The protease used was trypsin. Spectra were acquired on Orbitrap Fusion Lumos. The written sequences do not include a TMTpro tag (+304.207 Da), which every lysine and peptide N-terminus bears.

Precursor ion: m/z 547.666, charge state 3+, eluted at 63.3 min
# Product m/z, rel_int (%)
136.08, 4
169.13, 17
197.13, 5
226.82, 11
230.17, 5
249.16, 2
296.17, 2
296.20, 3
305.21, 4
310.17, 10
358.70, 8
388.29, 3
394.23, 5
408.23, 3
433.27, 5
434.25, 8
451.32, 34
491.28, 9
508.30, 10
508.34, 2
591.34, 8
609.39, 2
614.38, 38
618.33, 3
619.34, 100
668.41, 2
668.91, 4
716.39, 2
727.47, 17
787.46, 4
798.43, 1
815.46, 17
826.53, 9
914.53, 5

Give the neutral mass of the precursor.
1639.976 Da, from (m/z − 1.00728) × 3.

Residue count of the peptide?
Its length is 9 residues.

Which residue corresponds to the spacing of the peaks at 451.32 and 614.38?
The residue mass of tyrosine (Y) is 163.06, which matches the gap of 163.06.

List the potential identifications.
EGQPVVLYK (secure)

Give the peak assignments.
451.32 [y1], 614.38 [y2], 727.47 [y3], 826.53 [y4], 434.25 [b1], 491.28 [b2], 619.34 [b3], 716.39 [b4], 815.46 [b5], 914.53 [b6], 798.43 [b5-17], 591.34 [a3], 787.46 [a5], 169.13 [PV-28 internal], 197.13 [PV internal], 296.20 [PVV internal], 136.08 [Imm-Y], 305.21 [cleaved tag]

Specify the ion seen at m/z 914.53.
m/z 914.53 is identified as b6, representing the first 6 residues (EGQPVV), charge 1+.

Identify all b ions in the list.
b1, b2, b3, b4, b5 and b6.

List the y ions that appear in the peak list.
y1, y2, y3 and y4.